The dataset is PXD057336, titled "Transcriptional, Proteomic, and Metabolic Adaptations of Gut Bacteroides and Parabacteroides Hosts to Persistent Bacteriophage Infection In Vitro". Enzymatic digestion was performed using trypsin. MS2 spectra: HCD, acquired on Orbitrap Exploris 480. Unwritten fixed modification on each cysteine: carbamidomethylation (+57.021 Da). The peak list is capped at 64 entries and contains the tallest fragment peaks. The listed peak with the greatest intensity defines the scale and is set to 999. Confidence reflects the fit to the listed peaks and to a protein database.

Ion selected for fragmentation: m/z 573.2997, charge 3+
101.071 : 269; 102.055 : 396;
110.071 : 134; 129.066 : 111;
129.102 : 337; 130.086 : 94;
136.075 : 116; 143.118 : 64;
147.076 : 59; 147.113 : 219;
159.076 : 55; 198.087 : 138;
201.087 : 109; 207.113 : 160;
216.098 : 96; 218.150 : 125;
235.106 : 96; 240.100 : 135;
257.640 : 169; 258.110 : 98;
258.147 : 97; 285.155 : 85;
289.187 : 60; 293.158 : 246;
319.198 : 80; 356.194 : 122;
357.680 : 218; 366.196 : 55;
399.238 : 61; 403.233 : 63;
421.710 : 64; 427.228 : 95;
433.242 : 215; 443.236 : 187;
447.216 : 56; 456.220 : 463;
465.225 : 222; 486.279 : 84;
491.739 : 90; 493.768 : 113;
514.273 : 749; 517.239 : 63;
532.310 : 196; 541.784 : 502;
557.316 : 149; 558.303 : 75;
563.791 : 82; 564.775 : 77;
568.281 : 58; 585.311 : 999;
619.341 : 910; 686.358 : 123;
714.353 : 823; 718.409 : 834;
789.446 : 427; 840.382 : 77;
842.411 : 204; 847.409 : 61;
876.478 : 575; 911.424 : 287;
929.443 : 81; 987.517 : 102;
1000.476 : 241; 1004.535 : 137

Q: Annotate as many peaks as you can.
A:
101.071,Q immonium
102.055,E immonium
129.102,y1-H2O
130.086,y1-NH3
147.113,y1
159.076,int(SA)
198.087,int(QS-H2O)
201.087,int(AE)
216.098,int(QS)
218.150,y2
240.100,int(EQ-H2O)
257.640,b5++
258.110,int(EQ)
258.147,y5-NH3++
293.158,b6++
319.198,y3
357.680,b7++
421.710,b8++
433.242,y4
443.236,b4
456.220,b9-H2O++
465.225,b9++
486.279,a5
491.739,b10-H2O++
493.768,y10-H2O++
514.273,b5
532.310,y5
557.316,a6
568.281,b6-NH3
585.311,b6
619.341,y6
686.358,a7
714.353,b7
718.409,y7
789.446,y8
842.411,b8
876.478,y9
911.424,b9-H2O
929.443,b9
987.517,y10-NH3
1000.476,b10
1004.535,y10

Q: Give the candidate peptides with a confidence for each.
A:
1. RTANAAEQSAVSVNTAK 99%

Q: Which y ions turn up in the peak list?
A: y1, y2, y3, y4, y5, y6, y7, y8, y9 and y10.